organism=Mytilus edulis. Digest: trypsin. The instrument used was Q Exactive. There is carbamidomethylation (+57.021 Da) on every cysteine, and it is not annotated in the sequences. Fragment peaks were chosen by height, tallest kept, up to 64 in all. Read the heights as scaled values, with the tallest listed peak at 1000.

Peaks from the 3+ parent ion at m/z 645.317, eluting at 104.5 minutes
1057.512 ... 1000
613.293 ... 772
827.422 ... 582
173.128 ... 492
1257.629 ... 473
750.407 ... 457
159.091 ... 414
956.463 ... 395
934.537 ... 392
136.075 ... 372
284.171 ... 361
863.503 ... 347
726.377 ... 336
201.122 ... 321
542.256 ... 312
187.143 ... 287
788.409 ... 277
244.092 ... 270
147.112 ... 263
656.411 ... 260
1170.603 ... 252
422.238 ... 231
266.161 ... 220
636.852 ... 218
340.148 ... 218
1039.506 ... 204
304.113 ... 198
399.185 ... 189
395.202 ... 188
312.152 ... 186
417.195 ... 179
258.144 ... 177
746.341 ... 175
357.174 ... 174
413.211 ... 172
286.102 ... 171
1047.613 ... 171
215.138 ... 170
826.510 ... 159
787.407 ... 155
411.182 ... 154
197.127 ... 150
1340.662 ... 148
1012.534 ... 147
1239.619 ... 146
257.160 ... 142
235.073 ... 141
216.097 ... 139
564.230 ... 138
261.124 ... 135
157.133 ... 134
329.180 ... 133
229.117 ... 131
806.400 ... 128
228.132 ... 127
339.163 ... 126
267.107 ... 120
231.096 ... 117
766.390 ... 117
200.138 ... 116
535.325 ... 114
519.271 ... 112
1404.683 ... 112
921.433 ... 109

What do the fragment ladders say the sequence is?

Charge 3+ and m/z 645.317 put the neutral mass of the precursor at 1932.929 Da.

y series (read from the C-terminus; start 19.018, water plus a proton):
y1 147.112: +128.094 = K
y2 284.171: +137.059 = H
y3 413.211: +129.040 = E
y4 542.256: +129.045 = E
y5 613.293: +71.037 = A
y6 726.377: +113.084 = L/I
y7 827.422: +101.045 = T
y8 956.463: +129.041 = E
y9 1057.512: +101.049 = T
y10 1170.603: +113.091 = L/I
y11 1257.629: +87.026 = S
Remaining mass between the last y ion and MH+: 676.31 = a gap that this step does not resolve

b series, reading in from the N-terminus, initial value a proton (1.007):
b2 201.122: +200.115 = a gap that fits L/I + S, or T + V (order open)
b4 417.195: +216.073 = a gap that fits D + T, or E + S (order open)

b 417.195 plus y 1257.629 differs from the neutral mass plus two protons by 260.12 = a gap that fits L/I + M(+15.99), or P + Y (order open)

The steps fix <200.115><216.073><260.12>SLTETLAEEHK, where a mass stands for residues that they leave open. L is written for L/I.

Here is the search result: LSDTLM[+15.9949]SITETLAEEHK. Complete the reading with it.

200.115 = LS (calculated 200.116)
216.073 = DT (calculated 216.075)
260.12 = LM[+15.9949] (calculated 260.119)
Calculated mass 1932.935 Da; observed 1932.929 Da.

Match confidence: 99%
Identified fragments:
- 147.112: y1+
- 173.128: a2+
- 187.143: TL-CO internal
- 197.127: TL-H2O internal
- 201.122: b2+
- 215.138: TL internal
- 231.096: TE internal
- 235.073: M[+15.9949]S internal
- 261.124: LM[+15.9949] internal
- 266.161: y2-H2O+
- 267.107: EH internal
- 284.171: y2+
- 286.102: SDT-H2O internal
- 304.113: SDT internal
- 395.202: y3-H2O+
- 399.185: b4-H2O+
- 413.211: y3+
- 417.195: b4+
- 542.256: y4+
- 613.293: y5+
- 726.377: y6+
- 746.341: b7-H2O+
- 827.422: y7+
- 956.463: y8+
- 1039.506: y9-H2O+
- 1057.512: y9+
- 1170.603: y10+
- 1239.619: y11-H2O+
- 1257.629: y11+
- 1340.662: y12-CH4SO+